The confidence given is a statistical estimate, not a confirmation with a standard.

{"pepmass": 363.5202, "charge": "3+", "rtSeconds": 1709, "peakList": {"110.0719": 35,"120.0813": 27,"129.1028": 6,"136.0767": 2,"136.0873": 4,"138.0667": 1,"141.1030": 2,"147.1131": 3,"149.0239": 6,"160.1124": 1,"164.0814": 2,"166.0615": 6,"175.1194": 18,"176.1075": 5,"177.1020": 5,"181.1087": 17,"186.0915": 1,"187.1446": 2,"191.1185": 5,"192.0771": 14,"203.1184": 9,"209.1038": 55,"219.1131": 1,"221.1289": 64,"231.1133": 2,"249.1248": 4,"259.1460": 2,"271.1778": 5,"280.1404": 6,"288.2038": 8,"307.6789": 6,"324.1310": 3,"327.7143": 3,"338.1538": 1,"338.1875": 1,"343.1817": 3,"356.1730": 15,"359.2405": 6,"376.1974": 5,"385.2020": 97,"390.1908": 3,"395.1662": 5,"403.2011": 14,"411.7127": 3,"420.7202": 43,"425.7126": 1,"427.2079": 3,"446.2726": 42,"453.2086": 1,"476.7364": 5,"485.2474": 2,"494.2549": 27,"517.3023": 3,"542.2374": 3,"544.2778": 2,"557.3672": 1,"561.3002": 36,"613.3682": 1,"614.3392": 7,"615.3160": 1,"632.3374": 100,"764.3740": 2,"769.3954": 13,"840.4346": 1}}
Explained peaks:
- imm(H), 110.0719
- imm(F), 120.0813
- y1, 175.1194
- AH-CO internal, 181.1087
- FA-CO internal, 191.1185
- AH internal, 209.1038
- FA internal, 219.1131
- a2, 221.1289
- b2-H2O, 231.1133
- b2, 249.1248
- y2-NH3, 271.1778
- AHA internal, 280.1404
- y2, 288.2038
- HAD internal, 324.1310
- FAH internal, 356.1730
- y3, 359.2405
- y7-H2O(2+), 376.1974
- y7(2+), 385.2020
- AHAD internal, 395.1662
- y8-H2O(2+), 411.7127
- y8(2+), 420.7202
- FAHA internal, 427.2079
- y4, 446.2726
- y9-H2O(2+), 485.2474
- y9(2+), 494.2549
- y5-NH3, 544.2778
- y5, 561.3002
- y6-NH3, 615.3160
- y6, 632.3374
- y7, 769.3954
- y8, 840.4346
Potential peptides: {"TFAHADSALR": "99%"}
Modified residues: none | Precursor error: -2.1 ppm | Bonds covered: 9 of 9 | Source protein: Hairy/enhancer-of-split related with YRPW motif protein 2 (HEY2, Q9UBP5) | Observed mass: 1087.539 Da

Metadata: In terms of species, the sample is from Homo sapiens. Precursor fragmentation: HCD.